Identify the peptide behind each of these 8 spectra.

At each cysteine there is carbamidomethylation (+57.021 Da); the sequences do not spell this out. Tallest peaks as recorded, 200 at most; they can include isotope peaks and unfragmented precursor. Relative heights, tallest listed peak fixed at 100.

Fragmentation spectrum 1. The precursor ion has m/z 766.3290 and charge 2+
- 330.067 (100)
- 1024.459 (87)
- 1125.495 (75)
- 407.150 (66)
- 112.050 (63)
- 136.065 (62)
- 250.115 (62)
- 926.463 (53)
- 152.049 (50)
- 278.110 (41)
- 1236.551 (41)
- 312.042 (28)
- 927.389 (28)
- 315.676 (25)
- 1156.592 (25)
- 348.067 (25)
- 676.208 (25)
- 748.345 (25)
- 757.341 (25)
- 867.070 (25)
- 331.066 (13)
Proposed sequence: NYETPDAVEAS[+79.9663]QK
Posterior probability: 0.90
Backbone bonds with an ion: 3 of 12
What each peak is:
a2: 250.115
b2: 278.110
b3: 407.150
y9-H3PO4: 926.463
y8: 927.389
y10: 1125.495

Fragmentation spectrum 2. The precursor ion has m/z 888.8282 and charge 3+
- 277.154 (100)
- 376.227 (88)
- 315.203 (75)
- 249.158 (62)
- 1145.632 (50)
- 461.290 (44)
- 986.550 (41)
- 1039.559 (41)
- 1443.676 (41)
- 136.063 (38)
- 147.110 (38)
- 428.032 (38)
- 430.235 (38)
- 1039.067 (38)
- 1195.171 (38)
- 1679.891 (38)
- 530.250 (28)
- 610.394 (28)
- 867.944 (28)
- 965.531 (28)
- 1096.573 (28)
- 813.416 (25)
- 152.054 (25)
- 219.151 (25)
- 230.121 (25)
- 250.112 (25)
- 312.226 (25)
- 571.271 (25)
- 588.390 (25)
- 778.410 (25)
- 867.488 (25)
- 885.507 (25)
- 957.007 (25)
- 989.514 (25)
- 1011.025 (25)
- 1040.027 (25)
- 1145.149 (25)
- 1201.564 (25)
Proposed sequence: LYVLVFTTEKDLQQTTQLLDPAK
Posterior probability: 0.90
Backbone bonds with an ion: 7 of 22
What each peak is:
y1: 147.110
a2: 249.158
b2: 277.154
internal VLV: 312.226
y3: 315.203
b3: 376.227
y4: 430.235
y8-H2O: 867.488
y8: 885.507
y17-NH3(2+): 957.007
y9: 986.550

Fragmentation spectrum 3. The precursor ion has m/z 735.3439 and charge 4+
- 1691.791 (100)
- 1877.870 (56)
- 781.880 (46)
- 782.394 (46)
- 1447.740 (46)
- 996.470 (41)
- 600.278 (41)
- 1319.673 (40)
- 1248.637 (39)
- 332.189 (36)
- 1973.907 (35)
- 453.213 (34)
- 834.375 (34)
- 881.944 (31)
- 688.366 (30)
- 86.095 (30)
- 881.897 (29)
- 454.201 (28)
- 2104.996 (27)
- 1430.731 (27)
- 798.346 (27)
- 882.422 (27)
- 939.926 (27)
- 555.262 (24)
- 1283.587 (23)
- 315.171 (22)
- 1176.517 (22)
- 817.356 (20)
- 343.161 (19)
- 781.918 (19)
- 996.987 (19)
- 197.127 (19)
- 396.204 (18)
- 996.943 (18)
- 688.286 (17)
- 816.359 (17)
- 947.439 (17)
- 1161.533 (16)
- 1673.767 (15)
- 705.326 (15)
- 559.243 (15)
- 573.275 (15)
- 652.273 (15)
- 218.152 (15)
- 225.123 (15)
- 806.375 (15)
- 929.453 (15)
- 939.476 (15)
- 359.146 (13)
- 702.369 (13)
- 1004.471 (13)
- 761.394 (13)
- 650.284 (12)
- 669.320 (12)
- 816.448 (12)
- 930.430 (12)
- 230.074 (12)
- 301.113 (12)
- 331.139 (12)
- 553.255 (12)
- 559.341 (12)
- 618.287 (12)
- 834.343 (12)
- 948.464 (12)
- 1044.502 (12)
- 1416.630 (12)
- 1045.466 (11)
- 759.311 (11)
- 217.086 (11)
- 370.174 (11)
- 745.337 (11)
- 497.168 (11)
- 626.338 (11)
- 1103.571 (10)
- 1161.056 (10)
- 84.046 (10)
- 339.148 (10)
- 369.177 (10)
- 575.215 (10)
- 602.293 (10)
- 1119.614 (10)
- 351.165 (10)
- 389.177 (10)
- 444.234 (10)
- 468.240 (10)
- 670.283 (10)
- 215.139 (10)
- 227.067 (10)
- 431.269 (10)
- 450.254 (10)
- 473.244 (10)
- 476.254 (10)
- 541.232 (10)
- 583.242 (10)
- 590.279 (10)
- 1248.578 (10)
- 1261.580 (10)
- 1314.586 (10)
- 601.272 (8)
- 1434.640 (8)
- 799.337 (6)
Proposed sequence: EIGNGFSELNDAEDQAERFQEQVNAK
Posterior probability: 0.99
Backbone bonds with an ion: 16 of 25
What each peak is:
imm(E-H2O): 84.046
imm(L/I): 86.095
a2: 215.139
y2: 218.152
b2-H2O: 225.123
internal NDA: 301.113
y3-NH3: 315.171
y3: 332.189
internal LND: 343.161
y4: 431.269
b5-H2O: 453.213
b5-NH3: 454.201
y8-H2O(2+): 473.244
b6-H2O: 600.278
b6-NH3: 601.272
b6: 618.287
b7-NH3: 688.286
y6: 688.366
b7: 705.326
y19(3+): 745.337
y13(2+): 781.880
a8: 806.375
b8-H2O: 816.359
b8: 834.375
b9-H2O: 929.453
b9-NH3: 930.430
b9: 947.439
y17(2+): 996.470
y18-NH3(2+): 1044.502
y9: 1119.614
y20(2+): 1161.056
b11: 1176.517
y10: 1248.637
y11: 1319.673
y12-NH3: 1430.731
y12: 1447.740
y14-H2O: 1673.767
y14: 1691.791
y16: 1877.870
y17-H2O: 1973.907
y18: 2104.996

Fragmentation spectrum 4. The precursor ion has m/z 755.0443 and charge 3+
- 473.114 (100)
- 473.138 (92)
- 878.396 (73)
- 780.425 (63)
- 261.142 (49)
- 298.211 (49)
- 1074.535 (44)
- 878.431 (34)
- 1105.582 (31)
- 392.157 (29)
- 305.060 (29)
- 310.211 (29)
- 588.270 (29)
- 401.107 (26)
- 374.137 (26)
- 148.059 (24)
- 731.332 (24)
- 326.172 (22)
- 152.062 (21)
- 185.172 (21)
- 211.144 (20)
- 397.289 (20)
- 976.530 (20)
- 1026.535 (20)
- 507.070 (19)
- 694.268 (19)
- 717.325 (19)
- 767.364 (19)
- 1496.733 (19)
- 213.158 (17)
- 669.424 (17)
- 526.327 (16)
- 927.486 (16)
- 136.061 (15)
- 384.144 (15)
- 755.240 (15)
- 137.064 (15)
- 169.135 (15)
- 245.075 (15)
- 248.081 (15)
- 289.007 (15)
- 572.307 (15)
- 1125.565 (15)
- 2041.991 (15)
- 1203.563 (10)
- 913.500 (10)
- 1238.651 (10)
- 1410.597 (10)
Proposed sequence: AILVES[+79.9663]GQPVEFDEPLVVIE
Posterior probability: 0.99
Backbone bonds with an ion: 10 of 19
What each peak is:
y1: 148.059
y2: 261.142
b3: 298.211
internal PLV: 310.211
internal PVE: 326.172
b4: 397.289
b5: 526.327
internal PVEFD: 588.270
y6: 669.424
b8-H3PO4: 780.425
b8: 878.396
y8: 913.500
b10-H3PO4: 976.530
b10: 1074.535
b11-H3PO4: 1105.582
b11: 1203.563
b14-H3PO4: 1496.733

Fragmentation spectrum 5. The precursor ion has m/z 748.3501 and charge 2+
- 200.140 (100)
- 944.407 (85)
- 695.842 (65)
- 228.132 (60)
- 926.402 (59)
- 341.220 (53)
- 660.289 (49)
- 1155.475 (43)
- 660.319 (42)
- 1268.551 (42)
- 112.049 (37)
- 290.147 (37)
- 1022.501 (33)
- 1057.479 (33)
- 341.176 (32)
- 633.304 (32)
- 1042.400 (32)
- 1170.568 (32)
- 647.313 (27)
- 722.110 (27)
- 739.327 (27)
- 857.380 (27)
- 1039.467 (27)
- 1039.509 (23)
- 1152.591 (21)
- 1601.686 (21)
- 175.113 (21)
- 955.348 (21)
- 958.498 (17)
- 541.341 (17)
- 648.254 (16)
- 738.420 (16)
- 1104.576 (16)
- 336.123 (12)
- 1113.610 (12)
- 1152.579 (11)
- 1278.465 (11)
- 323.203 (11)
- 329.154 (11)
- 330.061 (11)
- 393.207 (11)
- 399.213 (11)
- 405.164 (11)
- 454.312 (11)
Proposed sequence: NIILSS[+79.9663]QPGTDDR
Posterior probability: 0.99
Backbone bonds with an ion: 6 of 12
What each peak is:
a2: 200.140
b2: 228.132
y2: 290.147
b3-H2O: 323.203
b3: 341.220
b4: 454.312
b5: 541.341
y6: 660.289
b7-H3PO4: 738.420
precursor-H2O(2+): 739.327
y8-H3PO4: 857.380
y9-H3PO4: 944.407
y8: 955.348
y9: 1042.400
y10-H3PO4: 1057.479
y10: 1155.475
y11-H3PO4: 1170.568
y11: 1268.551

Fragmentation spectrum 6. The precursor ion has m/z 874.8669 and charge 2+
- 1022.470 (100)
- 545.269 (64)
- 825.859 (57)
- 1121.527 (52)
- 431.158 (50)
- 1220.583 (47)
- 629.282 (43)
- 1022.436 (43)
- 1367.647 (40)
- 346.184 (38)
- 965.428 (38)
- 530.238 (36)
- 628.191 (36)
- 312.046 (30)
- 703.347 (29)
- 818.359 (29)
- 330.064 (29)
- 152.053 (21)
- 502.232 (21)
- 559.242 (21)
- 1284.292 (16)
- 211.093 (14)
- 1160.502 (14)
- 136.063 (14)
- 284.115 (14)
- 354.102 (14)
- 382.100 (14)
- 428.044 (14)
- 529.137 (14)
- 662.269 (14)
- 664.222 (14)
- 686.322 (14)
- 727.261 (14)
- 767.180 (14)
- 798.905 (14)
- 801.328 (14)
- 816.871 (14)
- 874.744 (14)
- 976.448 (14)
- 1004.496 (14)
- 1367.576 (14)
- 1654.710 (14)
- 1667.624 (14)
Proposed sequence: S[+79.9663]DVM[+15.9949]VVGFDGTPDGEK
Posterior probability: 0.90
Backbone bonds with an ion: 6 of 15
What each peak is:
a3: 354.102
b3: 382.100
b4-H3PO4: 431.158
b4: 529.137
b5-H3PO4: 530.238
y6-NH3: 629.282
b7-H3PO4: 686.322
b6: 727.261
y8-NH3: 801.328
y8: 818.359
precursor-H3PO4(2+): 825.859
y9: 965.428
y10: 1022.436
y11: 1121.527
y12: 1220.583

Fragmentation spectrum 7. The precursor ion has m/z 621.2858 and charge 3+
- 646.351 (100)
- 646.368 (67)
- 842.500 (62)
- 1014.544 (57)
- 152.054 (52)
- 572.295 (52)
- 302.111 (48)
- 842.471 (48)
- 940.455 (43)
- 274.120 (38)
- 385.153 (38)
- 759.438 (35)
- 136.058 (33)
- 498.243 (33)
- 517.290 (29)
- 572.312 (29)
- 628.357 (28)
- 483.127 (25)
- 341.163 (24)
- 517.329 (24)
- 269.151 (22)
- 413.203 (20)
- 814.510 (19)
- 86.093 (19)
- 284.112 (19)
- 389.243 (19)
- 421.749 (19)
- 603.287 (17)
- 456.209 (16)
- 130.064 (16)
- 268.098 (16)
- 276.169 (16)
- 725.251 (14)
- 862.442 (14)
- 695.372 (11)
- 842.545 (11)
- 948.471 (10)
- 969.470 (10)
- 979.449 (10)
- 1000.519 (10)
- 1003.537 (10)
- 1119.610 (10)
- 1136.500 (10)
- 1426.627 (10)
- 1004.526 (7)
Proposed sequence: EAEYKDWT[+79.9663]IEQITR
Posterior probability: 0.85
Backbone bonds with an ion: 5 of 13
What each peak is:
y2: 276.169
y3: 389.243
y7-H3PO4(2+): 421.749
internal DWT[+79.9663]: 483.127
y9-H3PO4(2+): 572.295
b5-H2O: 603.287
y5: 646.351
y6: 759.438
y7-H3PO4: 842.471
y7: 940.455

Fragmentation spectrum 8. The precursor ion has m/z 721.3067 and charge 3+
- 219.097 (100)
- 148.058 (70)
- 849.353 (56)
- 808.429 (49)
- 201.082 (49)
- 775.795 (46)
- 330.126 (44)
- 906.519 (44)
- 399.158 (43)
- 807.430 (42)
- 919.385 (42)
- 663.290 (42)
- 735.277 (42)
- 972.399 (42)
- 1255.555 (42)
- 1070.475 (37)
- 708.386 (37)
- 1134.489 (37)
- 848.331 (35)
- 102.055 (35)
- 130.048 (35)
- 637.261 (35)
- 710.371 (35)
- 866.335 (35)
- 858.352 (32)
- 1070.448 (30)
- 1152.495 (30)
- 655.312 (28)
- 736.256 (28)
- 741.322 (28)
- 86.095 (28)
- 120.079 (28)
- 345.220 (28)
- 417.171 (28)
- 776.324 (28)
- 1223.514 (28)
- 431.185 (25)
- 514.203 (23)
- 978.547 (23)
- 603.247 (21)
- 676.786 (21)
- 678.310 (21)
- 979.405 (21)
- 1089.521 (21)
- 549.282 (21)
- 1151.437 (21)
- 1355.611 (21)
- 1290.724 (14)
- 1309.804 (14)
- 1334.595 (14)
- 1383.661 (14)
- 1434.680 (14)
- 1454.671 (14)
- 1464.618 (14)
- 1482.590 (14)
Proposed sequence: EGRS[+79.9663]QDLASQAEESFVEAE
Posterior probability: 0.90
Backbone bonds with an ion: 6 of 18
What each peak is:
imm(L/I): 86.095
a1: 102.055
imm(F): 120.079
y1-H2O: 130.048
y1: 148.058
y2: 219.097
y3-H2O: 330.126
b11-H2O(2+): 603.247
y6-H2O: 663.290
b12(2+): 676.786
b14-H2O(2+): 775.795
b7-H2O: 848.331
b15-H2O(2+): 849.353
b15(2+): 858.352
b7: 866.335
b17(2+): 972.399
y17-H2O(2+): 979.405
b11: 1223.514

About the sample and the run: Organism(s): Escherichia coli. Proteins were cut into peptides with trypsin. Spectra from TripleTOF 5600.